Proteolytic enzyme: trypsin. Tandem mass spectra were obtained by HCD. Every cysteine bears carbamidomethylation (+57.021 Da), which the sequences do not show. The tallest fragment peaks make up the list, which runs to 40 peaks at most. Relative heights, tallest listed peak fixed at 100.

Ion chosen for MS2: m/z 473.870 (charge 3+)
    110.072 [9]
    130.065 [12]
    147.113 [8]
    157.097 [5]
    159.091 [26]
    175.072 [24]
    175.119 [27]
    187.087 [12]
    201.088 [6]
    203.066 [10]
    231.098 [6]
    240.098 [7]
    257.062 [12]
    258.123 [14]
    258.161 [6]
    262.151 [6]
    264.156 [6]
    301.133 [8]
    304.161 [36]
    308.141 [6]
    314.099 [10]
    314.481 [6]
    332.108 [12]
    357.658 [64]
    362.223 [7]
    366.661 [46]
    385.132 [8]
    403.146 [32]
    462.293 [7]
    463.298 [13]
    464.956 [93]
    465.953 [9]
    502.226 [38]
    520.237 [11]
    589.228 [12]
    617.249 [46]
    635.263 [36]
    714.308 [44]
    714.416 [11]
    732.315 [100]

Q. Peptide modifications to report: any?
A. No modification to report.

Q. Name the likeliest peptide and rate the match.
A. DSEAWVPDSEER
Match probability: 90%

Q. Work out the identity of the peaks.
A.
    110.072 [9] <?>
    130.065 [12] <?>
    147.113 [8] <?>
    157.097 [5] <?>
    159.091 [26] <Imm-W>
    175.072 [24] <a2>
    175.119 [27] <y1>
    187.087 [12] <?>
    201.088 [6] <internal-EA>
    203.066 [10] <b2>
    231.098 [6] <?>
    240.098 [7] <?>
    257.062 [12] <?>
    258.123 [14] <internal-AW>
    258.161 [6] <?>
    262.151 [6] <?>
    264.156 [6] <?>
    301.133 [8] <?>
    304.161 [36] <y2>
    308.141 [6] <?>
    314.099 [10] <b3-H2O>
    314.481 [6] <?>
    332.108 [12] <b3>
    357.658 [64] <y6-H2O^2>
    362.223 [7] <?>
    366.661 [46] <y6^2>
    385.132 [8] <b4-H2O>
    403.146 [32] <b4>
    462.293 [7] <?>
    463.298 [13] <?>
    464.956 [93] <?>
    465.953 [9] <?>
    502.226 [38] <y4-H2O>
    520.237 [11] <y4>
    589.228 [12] <b5>
    617.249 [46] <y5-H2O>
    635.263 [36] <y5>
    714.308 [44] <y6-H2O>
    714.416 [11] <?>
    732.315 [100] <y6>

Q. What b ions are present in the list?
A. b2, b3, b4 and b5.

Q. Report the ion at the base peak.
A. m/z 732.315, ion y6, the last 6 residues (PDSEER), charge 1+.

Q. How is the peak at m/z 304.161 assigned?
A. m/z 304.161 is assigned as y2, that is, the last 2 residues (ER), charge 1+.